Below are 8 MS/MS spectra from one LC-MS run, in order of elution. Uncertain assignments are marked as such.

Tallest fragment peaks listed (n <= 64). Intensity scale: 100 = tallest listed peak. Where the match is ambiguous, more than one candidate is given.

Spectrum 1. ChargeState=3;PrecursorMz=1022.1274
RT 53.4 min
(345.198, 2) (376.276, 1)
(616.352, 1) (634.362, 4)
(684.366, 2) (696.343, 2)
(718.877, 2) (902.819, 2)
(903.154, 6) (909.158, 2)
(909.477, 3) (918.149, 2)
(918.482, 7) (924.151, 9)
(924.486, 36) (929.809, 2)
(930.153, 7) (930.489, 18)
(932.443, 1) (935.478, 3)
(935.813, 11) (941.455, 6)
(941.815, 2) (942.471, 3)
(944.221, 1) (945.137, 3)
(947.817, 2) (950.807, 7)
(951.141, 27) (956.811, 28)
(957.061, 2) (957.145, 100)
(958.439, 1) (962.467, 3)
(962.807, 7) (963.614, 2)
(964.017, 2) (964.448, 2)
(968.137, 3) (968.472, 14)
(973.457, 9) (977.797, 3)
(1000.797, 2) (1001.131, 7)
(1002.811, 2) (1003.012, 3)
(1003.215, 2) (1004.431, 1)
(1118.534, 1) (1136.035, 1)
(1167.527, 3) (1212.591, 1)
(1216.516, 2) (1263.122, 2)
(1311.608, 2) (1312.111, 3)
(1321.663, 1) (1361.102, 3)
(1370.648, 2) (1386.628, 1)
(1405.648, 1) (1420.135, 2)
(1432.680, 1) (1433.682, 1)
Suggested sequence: [+229.1629]-DTSYS[+79.9663]K[+229.1629]ET[+79.9663]S[+79.9663]K[+229.1629]NM[+15.9949]DEEK[+229.1629]
Confidence in the match: medium
Next best: none
Annotated peaks: 376.276 y1; 634.362 y3; 684.366 y7^2; 345.198 b1; 696.343 b4; 616.352 y3-H2O; 718.877 y8-H3PO4^2; 1136.035 y12-H3PO4^2; 1311.608 y15-H3PO4^2; 1432.680 b8-H3PO4; 1000.797 parent-CH4SO^3; 1001.131 parent-CH4SO^3 iso1; 1312.111 y15-H3PO4^2 iso1; 1433.682 b8-H3PO4 iso1

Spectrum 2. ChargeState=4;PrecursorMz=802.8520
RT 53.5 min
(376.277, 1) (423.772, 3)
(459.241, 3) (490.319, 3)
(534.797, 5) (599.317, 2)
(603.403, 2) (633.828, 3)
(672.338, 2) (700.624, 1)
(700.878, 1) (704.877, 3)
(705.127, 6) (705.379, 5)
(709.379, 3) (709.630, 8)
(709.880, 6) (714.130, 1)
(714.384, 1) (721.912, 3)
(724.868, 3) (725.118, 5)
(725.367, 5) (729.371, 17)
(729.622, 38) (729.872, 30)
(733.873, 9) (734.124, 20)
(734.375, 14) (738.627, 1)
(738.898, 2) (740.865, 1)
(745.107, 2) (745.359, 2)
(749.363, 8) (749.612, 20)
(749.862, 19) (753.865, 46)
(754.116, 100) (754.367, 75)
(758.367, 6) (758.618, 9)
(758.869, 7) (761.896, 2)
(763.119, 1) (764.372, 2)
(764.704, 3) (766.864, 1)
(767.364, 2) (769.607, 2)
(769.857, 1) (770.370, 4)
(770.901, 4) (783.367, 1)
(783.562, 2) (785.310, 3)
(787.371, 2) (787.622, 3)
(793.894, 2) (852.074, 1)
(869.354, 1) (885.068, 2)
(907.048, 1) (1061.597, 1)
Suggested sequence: [+229.1629]-NDHK[+229.1629]DES[+79.9663]S[+79.9663]VHS[+79.9663]FNS[+79.9663]SRLNK[+229.1629]
Confidence in the match: low
Next best: [+229.1629]-NDHK[+229.1629]DES[+79.9663]S[+79.9663]VHSFNS[+79.9663]S[+79.9663]RLNK[+229.1629] (very low); [+229.1629]-NDHK[+229.1629]DES[+79.9663]S[+79.9663]VHS[+79.9663]FNSS[+79.9663]RLNK[+229.1629] (very low)
The site of the modification is ambiguous.
Annotated peaks, taking the likeliest candidate: 376.277 y1; 490.319 y2; 603.403 y3; 423.772 y5^2; 459.241 b2; 534.797 b5^2; 599.317 b6^2; 672.338 y9-H3PO4^2; 740.865 y10-H3PO4^2; 633.828 b7-H3PO4^2; 766.864 b9-H3PO4^2; 767.364 b9-H3PO4^2 iso1

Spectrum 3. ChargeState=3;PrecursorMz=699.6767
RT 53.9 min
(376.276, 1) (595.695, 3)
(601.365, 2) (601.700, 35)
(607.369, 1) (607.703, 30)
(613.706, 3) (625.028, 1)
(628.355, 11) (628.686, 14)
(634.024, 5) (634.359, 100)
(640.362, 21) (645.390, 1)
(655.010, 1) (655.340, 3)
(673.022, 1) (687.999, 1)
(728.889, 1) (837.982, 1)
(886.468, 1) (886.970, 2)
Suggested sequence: [+229.1629]-SK[+229.1629]LS[+79.9663]RNYS[+79.9663]S[+79.9663]K[+229.1629]
Confidence in the match: low
Next best: [+229.1629]-S[+79.9663]K[+229.1629]LSRNYS[+79.9663]S[+79.9663]K[+229.1629] (very low); [+229.1629]-S[+79.9663]K[+229.1629]LS[+79.9663]RNYSS[+79.9663]K[+229.1629] (very low)
The site of the modification is ambiguous.
Annotated peaks, taking the likeliest candidate: 376.276 y1; 645.390 b7-H3PO4^2; 728.889 b8-H3PO4^2

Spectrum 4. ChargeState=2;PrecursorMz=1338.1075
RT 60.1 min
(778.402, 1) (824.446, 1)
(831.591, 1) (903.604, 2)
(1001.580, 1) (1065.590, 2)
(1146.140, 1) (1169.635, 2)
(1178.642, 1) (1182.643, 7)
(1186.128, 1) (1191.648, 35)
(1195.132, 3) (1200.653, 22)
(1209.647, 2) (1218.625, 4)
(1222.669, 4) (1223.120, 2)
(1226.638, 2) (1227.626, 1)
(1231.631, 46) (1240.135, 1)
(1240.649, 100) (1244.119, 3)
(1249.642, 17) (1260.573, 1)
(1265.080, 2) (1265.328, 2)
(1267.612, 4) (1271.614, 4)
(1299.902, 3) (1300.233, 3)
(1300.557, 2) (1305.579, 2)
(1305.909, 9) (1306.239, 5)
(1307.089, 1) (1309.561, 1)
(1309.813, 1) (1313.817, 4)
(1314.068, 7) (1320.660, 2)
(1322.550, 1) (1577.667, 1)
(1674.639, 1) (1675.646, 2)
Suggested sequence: [+229.1629]-NIHTEIQS[+79.9663]C[+57.0215]S[+79.9663]DTS[+79.9663]K[+229.1629]K[+229.1629]
Confidence in the match: low
Next best: [+229.1629]-NIHTEIQS[+79.9663]C[+57.0215]S[+79.9663]DT[+79.9663]SK[+229.1629]K[+229.1629] (very low)
The site of the modification is ambiguous.
Annotated peaks, taking the likeliest candidate: 1001.580 y4; 824.446 b5; 1065.590 b7; 1674.639 b11; 903.604 y4-H3PO4; 1675.646 b11 iso1

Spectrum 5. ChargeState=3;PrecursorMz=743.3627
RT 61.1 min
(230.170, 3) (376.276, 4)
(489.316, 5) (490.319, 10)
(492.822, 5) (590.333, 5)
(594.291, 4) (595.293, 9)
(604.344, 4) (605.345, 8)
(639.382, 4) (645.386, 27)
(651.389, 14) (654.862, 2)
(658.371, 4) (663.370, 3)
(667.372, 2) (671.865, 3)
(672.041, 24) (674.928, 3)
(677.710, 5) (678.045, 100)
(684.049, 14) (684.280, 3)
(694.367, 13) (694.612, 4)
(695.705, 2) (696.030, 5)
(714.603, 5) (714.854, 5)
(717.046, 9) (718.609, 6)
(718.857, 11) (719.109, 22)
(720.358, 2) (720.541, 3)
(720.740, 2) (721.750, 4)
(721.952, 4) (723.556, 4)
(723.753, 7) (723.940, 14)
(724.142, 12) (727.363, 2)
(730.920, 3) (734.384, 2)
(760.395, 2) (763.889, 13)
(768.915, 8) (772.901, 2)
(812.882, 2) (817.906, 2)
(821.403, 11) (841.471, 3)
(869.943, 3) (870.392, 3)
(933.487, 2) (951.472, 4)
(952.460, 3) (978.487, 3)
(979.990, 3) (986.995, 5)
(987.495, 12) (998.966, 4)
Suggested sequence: [+229.1629]-ATS[+79.9663]DLS[+79.9663]S[+79.9663]IHNK[+229.1629]K[+229.1629]
Confidence in the match: very low
Next best: [+229.1629]-AT[+79.9663]SDLS[+79.9663]S[+79.9663]IHNK[+229.1629]K[+229.1629] (very low)
The site of the modification is ambiguous.
Annotated peaks, taking the likeliest candidate: 376.276 y1; 492.822 y4^2; 772.901 y8^2; 684.280 b4; 667.372 y7-H3PO4^2; 763.889 y8-H2O^2; 821.403 y9-H2O^2; 230.170 intact tag

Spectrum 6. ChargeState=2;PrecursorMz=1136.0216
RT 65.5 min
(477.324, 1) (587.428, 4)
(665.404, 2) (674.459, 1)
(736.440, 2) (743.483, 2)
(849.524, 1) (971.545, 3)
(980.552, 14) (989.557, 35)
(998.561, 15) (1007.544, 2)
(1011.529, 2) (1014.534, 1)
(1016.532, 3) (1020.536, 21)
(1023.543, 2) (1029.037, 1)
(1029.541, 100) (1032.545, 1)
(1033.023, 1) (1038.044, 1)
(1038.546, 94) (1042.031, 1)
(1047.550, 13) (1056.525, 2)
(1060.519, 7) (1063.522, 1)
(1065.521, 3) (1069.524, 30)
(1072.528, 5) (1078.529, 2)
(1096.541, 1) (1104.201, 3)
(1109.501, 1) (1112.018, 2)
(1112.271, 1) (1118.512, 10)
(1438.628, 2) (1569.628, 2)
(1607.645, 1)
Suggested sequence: [+229.1629]-K[+229.1629]SS[+79.9663]S[+79.9663]C[+57.0215]SS[+79.9663]LASTTK[+229.1629]
Confidence in the match: low
Next best: [+229.1629]-K[+229.1629]SS[+79.9663]SC[+57.0215]S[+79.9663]S[+79.9663]LASTTK[+229.1629] (very low); [+229.1629]-K[+229.1629]SSS[+79.9663]C[+57.0215]S[+79.9663]S[+79.9663]LASTTK[+229.1629] (very low); [+229.1629]-K[+229.1629]SS[+79.9663]S[+79.9663]C[+57.0215]S[+79.9663]SLASTTK[+229.1629] (very low)
The site of the modification is ambiguous.
Annotated peaks, taking the likeliest candidate: 477.324 y2; 665.404 y4; 736.440 y5; 849.524 y6; 1016.532 y7; 587.428 b1; 674.459 b2; 743.483 b3-H3PO4

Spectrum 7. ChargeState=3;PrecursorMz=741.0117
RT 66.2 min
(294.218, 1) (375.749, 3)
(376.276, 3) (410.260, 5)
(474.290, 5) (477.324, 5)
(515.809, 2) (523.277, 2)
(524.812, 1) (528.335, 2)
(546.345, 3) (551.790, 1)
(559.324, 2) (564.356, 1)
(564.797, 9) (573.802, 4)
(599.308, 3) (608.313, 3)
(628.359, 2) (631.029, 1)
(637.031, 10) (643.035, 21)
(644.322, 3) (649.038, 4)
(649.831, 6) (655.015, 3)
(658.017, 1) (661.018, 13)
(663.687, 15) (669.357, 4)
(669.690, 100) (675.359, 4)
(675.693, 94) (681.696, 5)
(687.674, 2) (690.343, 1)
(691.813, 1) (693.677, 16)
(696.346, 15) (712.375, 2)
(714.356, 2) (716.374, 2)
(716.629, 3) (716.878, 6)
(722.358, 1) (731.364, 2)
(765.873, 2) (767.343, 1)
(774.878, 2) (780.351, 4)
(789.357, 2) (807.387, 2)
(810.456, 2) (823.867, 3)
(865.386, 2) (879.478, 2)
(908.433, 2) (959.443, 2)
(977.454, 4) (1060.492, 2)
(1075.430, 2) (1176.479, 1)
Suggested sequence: [+229.1629]-K[+229.1629]YS[+79.9663]QTS[+79.9663]TYS[+79.9663]TK[+229.1629]
Confidence in the match: fairly high
Next best: [+229.1629]-K[+229.1629]YS[+79.9663]QTS[+79.9663]TY[+79.9663]STK[+229.1629] (very low)
The site of the modification is ambiguous.
Calculated monoisotopic mass: 2220.0126 Da
Precursor mass error: +0.3 ppm
Annotated peaks, taking the likeliest candidate: 376.276 y1; 477.324 y2; 644.322 y3; 807.387 y4; 908.433 y5; 1075.430 y6; 1176.479 y7; 294.218 b1^2; 375.749 b2^2; 523.277 b4^2; 573.802 b5^2; 789.357 b8^2; 546.345 y3-H3PO4; 810.456 y5-H3PO4; 977.454 y6-H3PO4; 410.260 b3-H3PO4^2; 474.290 b4-H3PO4^2; 524.812 b5-H3PO4^2; 564.797 b5-H2O^2; 608.313 b6-H3PO4^2; 780.351 b8-H2O^2; 823.867 b9-H3PO4^2

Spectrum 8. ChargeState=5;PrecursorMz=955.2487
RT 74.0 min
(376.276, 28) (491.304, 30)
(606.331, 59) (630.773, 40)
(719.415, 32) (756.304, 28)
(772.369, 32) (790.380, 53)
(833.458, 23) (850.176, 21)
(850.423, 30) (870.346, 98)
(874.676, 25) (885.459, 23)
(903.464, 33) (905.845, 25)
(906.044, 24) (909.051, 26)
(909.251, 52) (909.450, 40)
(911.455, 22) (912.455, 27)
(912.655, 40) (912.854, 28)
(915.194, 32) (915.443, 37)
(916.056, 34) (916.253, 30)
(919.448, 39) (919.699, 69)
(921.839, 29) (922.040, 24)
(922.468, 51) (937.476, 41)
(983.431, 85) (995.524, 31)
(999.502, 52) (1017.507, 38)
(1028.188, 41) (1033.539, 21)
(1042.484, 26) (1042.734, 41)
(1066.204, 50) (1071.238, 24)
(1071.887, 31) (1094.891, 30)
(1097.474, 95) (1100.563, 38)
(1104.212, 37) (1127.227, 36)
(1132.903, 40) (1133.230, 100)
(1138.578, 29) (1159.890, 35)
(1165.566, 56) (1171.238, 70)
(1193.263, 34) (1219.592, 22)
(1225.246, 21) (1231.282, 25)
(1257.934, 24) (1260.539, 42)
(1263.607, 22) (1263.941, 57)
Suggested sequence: [+229.1629]-TS[+79.9663]EENINYNS[+79.9663]NNSNENSVQDK[+229.1629]K[+229.1629]SVEEHNIDDK[+229.1629] as its M+1 isotope
Confidence in the match: very low
Next best: [+229.1629]-TS[+79.9663]EENINYNSNNS[+79.9663]NENSVQDK[+229.1629]K[+229.1629]SVEEHNIDDK[+229.1629] as its M+1 isotope (very low); [+229.1629]-TS[+79.9663]EENINYNSNNSNENS[+79.9663]VQDK[+229.1629]K[+229.1629]SVEEHNIDDK[+229.1629] as its M+1 isotope (very low); [+229.1629]-TS[+79.9663]EENINYNSNNSNENSVQDK[+229.1629]K[+229.1629]S[+79.9663]VEEHNIDDK[+229.1629] as its M+1 isotope (very low)
The site of the modification is ambiguous.
Annotated peaks, taking the likeliest candidate: 376.276 y1; 491.304 y2; 606.331 y3; 719.415 y4; 833.458 y5; 1133.230 y23^3; 1171.238 y24^3; 1263.607 y26^3; 756.304 b4; 870.346 b5; 983.431 b6; 1097.474 b7; 1260.539 b8; 772.369 b5-H3PO4; 885.459 b6-H3PO4; 999.502 b7-H3PO4; 1263.941 y26^3 iso1

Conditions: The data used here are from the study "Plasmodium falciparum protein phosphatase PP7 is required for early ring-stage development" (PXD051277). Sampled organism(s): Plasmodium falciparum 3D7. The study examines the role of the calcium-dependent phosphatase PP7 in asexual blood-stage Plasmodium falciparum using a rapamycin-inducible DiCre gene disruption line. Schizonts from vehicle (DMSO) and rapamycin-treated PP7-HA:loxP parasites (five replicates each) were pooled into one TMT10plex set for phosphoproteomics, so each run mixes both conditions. Experimental condition: strain: 3D7 DiCre PP7-HA:loxP; material: schizonts (saponin-lysed parasite pellet); medium: RPMI 1640 with Albumax II in human erythrocytes; extract: SMOAC phosphopeptide enrichment, basic reversed-phase fractionation; tmt channels: vehicle (DMSO) vs rapamycin-induced PP7 disruption, 5 each; fraction: fraction 4. The digest was prepared with trypsin. Mass spectrometer Orbitrap Eclipse, fragmentation CID.